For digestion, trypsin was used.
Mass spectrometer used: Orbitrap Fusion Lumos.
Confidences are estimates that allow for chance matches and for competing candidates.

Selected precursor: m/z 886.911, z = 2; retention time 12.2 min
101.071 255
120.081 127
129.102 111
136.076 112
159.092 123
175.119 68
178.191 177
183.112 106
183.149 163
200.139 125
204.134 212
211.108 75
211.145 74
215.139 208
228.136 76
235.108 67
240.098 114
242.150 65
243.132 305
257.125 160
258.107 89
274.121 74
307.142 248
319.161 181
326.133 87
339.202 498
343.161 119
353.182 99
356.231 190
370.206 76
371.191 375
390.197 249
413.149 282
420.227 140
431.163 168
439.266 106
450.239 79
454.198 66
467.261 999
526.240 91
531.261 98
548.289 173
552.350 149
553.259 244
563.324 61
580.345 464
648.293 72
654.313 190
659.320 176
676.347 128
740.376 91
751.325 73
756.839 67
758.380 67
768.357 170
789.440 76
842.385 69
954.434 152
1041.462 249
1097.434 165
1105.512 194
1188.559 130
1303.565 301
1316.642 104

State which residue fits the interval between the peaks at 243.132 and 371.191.
The separation is 128.059, consistent with glutamine (Q) at residue mass 128.059.

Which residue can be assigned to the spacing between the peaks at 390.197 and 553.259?
The spacing comes out at 163.062. That corresponds to tyrosine (Y), residue mass 163.063.

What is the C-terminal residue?
It is lysine (K).

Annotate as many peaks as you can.
y2 +GK at 204.134, y3 +D at 319.161, y4 +A at 390.197, y5 +Y at 553.259, y6 +T at 654.313, y7 +N at 768.357, y8 +W at 954.434, y9 +S at 1041.462, y11 +DF at 1303.565, b2 +IE at 243.132, b3 +Q at 371.191, y1-H2O at 129.102, y7-NH3 at 751.325, y13-H2O^2 at 756.839, b3-H2O at 353.182, a2 at 215.139, internal QVD at 343.161, Q immonium at 101.071, F immonium at 120.081, Y immonium at 136.076, W immonium at 159.092

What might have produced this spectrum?
IEQVDFSWNTYADGK
Reliability: 99%

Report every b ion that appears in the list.
b2 and b3.

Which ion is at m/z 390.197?
m/z 390.197 represents y4, namely the last 4 residues (ADGK), charge 1+.